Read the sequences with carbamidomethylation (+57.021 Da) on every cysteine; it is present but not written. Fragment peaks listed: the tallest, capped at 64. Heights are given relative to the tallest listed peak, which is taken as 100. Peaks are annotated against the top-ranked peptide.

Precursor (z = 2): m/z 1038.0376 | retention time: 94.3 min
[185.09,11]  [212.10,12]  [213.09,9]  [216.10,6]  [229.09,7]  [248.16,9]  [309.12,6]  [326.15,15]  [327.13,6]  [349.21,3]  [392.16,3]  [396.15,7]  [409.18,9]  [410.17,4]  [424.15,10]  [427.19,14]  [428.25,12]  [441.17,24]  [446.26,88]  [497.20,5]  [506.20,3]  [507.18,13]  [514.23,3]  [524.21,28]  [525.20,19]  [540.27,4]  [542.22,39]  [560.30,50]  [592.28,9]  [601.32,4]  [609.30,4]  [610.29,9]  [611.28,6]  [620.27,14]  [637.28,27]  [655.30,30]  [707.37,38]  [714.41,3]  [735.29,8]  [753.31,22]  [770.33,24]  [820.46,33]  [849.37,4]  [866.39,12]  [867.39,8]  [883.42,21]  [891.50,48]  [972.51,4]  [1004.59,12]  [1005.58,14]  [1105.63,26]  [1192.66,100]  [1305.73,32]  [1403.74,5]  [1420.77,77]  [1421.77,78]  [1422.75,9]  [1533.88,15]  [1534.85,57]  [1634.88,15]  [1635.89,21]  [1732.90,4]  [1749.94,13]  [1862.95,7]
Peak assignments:
248.16 → y_2 +TK
349.21 → y_3 +T
446.26 → y_4 +P
560.30 → y_5 +N
707.37 → y_6 +F
820.46 → y_7 +L
891.50 → y_8 +A
1004.59 → y_9 +L
1105.63 → y_10 +T
1192.66 → y_11 +S
1305.73 → y_12 +I
1420.77 → y_13 +D
1634.88 → y_15 +TI
213.09 → b_2 +DP
327.13 → b_3 +N
441.17 → b_4 +N
542.22 → b_5 +T
655.30 → b_6 +I
770.33 → b_7 +D
883.42 → b_8 +I
428.25 → y_4-H2O
1403.74 → y_13-NH3
309.12 → b_3-H2O
424.15 → b_4-NH3
524.21 → b_5-H2O
525.20 → b_5-NH3
753.31 → b_7-NH3
866.39 → b_8-NH3
185.09 → a_2
514.23 → a_5
212.10 → int PN
216.10 → int NT
229.09 → int NN
326.15 → int PNN
427.19 → int PNNT
1421.77 → y_13 isotope
1635.89 → y_15 isotope
Candidate sequences:
1. DPNNTIDISTLALFNPTTK [0.99]
Formula: C91H147N23O32 | Precursor error: +1.2 ppm | Intensity explained: 78% | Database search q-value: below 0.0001 | Protein match: Eukaryotic translation initiation factor 3 subunit J (HCR1, A0A8S8ZQS6) | Protein's organism: Sordaria macrospora | Order not fixed by the main ion series: D1-P2, T18-K19

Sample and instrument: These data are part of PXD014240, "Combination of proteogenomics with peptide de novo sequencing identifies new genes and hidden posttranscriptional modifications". The sample comes from Sordaria macrospora. The sample: strain: R19027 (wild type); genotype: wild type; genome: PRJNA391581; material: mycelium; time: 7 days; medium: BMM liquid medium; method: trypsin digestion, pH 8. The digesting enzyme was trypsin.